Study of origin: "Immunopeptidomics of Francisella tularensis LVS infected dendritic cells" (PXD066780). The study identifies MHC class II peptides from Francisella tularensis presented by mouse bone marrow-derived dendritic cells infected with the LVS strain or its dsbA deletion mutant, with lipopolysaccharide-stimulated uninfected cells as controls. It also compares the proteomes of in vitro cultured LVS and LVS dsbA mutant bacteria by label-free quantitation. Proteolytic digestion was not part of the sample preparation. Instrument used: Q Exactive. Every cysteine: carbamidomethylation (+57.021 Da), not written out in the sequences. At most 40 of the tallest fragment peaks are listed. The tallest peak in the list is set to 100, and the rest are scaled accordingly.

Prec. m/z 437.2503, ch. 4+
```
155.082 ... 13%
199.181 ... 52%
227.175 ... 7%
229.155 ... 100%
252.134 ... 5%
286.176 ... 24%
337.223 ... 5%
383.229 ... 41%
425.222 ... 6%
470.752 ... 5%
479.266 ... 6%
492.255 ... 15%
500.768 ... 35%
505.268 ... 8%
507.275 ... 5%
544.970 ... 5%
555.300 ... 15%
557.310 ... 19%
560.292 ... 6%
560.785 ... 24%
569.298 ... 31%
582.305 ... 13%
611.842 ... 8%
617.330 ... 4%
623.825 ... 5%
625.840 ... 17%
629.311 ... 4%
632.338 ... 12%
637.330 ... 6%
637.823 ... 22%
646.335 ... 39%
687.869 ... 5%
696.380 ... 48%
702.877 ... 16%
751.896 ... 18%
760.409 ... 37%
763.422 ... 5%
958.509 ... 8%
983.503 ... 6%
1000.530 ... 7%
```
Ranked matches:
1. IIQGLRSGGTSRHPGPL	highly likely
PTMs: none
Formula: C75H128N26O22
Calculated mass: 1744.9696 Da
Bonds covered: 7 of 16
Fragment annotation:
mz,ion
155.08,int(PG)
199.18,a2
227.18,b2
229.16,y2
252.13,int(PGP)
286.18,y3
337.22,b3-H2O
383.23,y4
507.28,y15+++
544.97,y16+++
687.87,y14-NH3++
696.38,y14++
751.90,y15-NH3++
760.41,y15++
763.42,y7